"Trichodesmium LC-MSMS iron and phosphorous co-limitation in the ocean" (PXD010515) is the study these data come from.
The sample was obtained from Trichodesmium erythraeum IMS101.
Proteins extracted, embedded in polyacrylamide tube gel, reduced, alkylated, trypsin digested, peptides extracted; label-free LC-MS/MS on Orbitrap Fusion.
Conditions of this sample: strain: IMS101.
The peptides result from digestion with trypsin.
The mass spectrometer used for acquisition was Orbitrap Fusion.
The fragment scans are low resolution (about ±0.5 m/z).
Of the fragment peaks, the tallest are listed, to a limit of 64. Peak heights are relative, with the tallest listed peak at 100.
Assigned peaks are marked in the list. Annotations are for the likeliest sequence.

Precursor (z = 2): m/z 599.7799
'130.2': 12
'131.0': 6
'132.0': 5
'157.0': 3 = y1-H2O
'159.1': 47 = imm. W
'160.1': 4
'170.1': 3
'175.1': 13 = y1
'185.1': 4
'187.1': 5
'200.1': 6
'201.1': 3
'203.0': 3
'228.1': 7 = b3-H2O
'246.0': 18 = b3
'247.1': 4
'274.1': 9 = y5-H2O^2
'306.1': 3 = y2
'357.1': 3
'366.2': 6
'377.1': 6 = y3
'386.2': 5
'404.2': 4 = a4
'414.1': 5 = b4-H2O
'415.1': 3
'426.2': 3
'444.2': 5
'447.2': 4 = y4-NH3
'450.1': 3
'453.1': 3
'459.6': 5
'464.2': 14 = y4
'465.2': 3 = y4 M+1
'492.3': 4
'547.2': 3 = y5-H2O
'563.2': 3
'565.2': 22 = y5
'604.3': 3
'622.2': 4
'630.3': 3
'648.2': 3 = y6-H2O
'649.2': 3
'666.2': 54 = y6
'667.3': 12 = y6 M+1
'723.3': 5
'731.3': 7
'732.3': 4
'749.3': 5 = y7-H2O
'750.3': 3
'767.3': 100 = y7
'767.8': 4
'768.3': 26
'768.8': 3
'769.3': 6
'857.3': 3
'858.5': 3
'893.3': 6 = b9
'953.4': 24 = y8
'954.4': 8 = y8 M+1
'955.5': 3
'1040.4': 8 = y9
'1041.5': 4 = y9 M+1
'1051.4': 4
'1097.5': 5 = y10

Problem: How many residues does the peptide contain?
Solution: Length: 11 residues.

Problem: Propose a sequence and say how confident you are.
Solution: TGSWTTTSAMR
Match confidence: 99%
Alternative assignments: none